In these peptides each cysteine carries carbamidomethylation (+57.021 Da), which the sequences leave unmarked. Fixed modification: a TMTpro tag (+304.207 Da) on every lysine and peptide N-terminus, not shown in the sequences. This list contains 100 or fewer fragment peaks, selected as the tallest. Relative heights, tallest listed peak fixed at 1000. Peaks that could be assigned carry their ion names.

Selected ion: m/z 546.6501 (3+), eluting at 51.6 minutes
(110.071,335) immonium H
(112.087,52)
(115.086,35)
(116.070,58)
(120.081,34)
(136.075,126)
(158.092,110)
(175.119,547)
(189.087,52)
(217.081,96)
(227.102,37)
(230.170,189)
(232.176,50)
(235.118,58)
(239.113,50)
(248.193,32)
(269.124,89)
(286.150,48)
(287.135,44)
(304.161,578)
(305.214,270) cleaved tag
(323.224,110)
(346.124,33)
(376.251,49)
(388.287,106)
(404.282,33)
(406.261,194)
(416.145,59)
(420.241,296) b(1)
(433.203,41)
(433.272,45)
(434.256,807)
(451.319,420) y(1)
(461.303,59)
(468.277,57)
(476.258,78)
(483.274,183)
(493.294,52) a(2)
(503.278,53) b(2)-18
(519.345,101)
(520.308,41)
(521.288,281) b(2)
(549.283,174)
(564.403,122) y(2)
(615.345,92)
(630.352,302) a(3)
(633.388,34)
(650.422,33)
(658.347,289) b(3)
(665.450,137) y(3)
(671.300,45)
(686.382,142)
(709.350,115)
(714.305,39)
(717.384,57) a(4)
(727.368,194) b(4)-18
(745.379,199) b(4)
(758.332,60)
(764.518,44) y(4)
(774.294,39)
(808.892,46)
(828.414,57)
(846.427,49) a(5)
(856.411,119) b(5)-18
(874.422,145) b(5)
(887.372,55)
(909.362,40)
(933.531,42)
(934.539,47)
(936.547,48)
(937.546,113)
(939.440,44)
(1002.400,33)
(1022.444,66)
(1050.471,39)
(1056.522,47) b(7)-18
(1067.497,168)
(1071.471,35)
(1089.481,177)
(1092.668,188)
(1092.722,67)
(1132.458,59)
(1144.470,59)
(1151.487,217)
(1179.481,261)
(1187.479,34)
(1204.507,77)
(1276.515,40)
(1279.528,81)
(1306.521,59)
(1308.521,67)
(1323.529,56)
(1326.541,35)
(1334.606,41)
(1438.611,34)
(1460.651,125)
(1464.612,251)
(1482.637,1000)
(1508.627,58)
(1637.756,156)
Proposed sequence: DTHSEVTLK
Match confidence: confident, 99%
Other contenders: none found
Modified residues: only the fixed ones
Chemical formula: C59[13C]14H122N14[15N]4O23
Calculated mass: 1636.9281 Da
Matched intensity: 27%
Cleavages seen: 8 of 8
Protein: Inhibitor of nuclear factor kappa-B kinase-interacting protein (Ikbip, Q9DBZ1)
Taxon: Mus musculus
Measured neutral mass: 1636.928 Da
Order not fixed by the main ion series: none

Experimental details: Species: Mus musculus. The sample: material: chondrocytes; extract: total protein (unenriched); fraction: 11. The peptides result from digestion with trypsin. Instrument of acquisition: Orbitrap Fusion Lumos.